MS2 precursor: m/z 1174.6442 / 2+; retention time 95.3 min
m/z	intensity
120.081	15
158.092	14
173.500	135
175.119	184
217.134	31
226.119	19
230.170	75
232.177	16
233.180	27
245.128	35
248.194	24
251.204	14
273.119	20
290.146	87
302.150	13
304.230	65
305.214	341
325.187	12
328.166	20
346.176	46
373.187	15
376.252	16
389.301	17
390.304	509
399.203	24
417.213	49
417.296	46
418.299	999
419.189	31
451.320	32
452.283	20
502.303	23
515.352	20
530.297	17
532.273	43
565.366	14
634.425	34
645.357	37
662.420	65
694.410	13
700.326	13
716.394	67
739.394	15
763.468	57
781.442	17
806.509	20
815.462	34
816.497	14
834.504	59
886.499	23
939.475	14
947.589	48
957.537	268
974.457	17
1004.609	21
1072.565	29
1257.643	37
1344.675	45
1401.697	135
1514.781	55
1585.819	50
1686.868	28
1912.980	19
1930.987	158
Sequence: (+304.21)-LPFTALGSGQDAAVALLEDR [very high]
Modified residues: a TMTpro tag on the N-terminus
Chemical formula: C98[13C]7H171N25[15N]2O33
Mass error: +1.3 ppm
Explained intensity: 84%
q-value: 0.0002
From protein: Proteasome subunit beta type-10 (Psmb10, Q4KM35)
Protein positions: 161-180
Species: Rattus norvegicus
Measured neutral mass: 2347.274 Da
Identified fragments: {"b(1)": 418.30, "a(1)": 390.30, "intact tag": 305.21, "y(9)": 957.54, "y(1)": 175.12, "y(19)": 1930.99, "y(14)": 1401.70, "y(2)": 290.15, "y(6)": 716.39, "b(3)": 662.42, "b(5)": 834.50, "b(4)": 763.47, "y(15)": 1514.78, "y(16)": 1585.82, "int(PFTA)": 417.21, "b(6)": 947.59, "int(PFT)": 346.18, "y(13)": 1344.68, "y(4)": 532.27, "y(12)": 1257.64, "y(5)": 645.36, "int(PF)": 245.13, "a(3)": 634.43, "y(7)": 815.46, "y(3)": 419.19, "int(PF-CO)": 217.13, "y(10)": 1072.57, "y(17)": 1686.87, "y(8)": 886.50, "b(7)": 1004.61, "y(2)-NH3": 273.12, "a(5)": 806.51, "int(PFT-H2O)": 328.17, "b(2)": 515.35, "y(19)-H2O": 1912.98, "int(PFTAL)": 530.30, "Imm-F": 120.08, "b(5)-H2O": 816.50, "y(1)-NH3": 158.09}

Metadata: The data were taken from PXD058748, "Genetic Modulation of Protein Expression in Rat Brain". Source organism: Rattus norvegicus. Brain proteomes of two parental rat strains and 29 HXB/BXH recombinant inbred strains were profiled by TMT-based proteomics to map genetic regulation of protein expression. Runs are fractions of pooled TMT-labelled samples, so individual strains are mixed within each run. Sample details: material: whole brain. Digest: trypsin. The instrument was Orbitrap Fusion, and the fragmentation method was HCD.